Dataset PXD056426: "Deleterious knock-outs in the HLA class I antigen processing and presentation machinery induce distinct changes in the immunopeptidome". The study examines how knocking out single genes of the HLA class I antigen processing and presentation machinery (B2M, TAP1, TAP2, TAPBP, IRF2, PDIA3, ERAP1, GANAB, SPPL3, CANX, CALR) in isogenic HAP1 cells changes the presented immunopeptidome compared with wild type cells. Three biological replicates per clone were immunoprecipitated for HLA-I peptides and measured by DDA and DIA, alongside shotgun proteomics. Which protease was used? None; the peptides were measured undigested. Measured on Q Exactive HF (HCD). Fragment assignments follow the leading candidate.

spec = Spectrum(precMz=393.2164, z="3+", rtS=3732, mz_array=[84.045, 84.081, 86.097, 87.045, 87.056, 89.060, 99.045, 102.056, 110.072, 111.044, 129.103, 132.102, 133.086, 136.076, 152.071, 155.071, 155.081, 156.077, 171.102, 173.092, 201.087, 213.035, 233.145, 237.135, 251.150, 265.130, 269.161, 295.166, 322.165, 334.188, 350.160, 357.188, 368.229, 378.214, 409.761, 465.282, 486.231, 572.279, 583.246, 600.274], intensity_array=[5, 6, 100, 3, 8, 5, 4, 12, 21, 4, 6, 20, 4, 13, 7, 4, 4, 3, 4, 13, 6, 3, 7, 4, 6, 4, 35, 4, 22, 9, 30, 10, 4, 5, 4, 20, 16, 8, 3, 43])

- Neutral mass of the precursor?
  Evaluating 3 × (m/z − 1.00728) gives 1176.627 Da.

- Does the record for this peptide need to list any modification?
  Negative.

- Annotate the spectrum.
  y1 +L: 132.102
y2 +H: 269.161
y3 +V: 368.229
y4 +P: 465.282
y4 2+: 233.145
b3 +REA: 357.188
b4 +E: 486.231
b5 +N: 600.274
y2-H2O: 251.150
b5-NH3: 583.246
a5: 572.279
int EA-CO: 173.092
int EA: 201.087
int VH: 237.135
int PVH: 334.188
immonium E-H2O: 84.045
immonium L/I: 86.097
immonium N: 87.056
immonium E: 102.056
immonium H: 110.072

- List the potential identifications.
  REAENIPVHL
How sure: 99%

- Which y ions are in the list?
  y1, y2, y3 and y4.

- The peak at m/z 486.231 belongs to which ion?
  The m/z 486.231 peak is b4, meaning the first 4 residues (REAE), charge 1+.

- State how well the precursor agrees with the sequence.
  The mass error is +1.9 ppm, as the calculated m/z is 393.2157.

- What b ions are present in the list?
  b3, b4 and b5.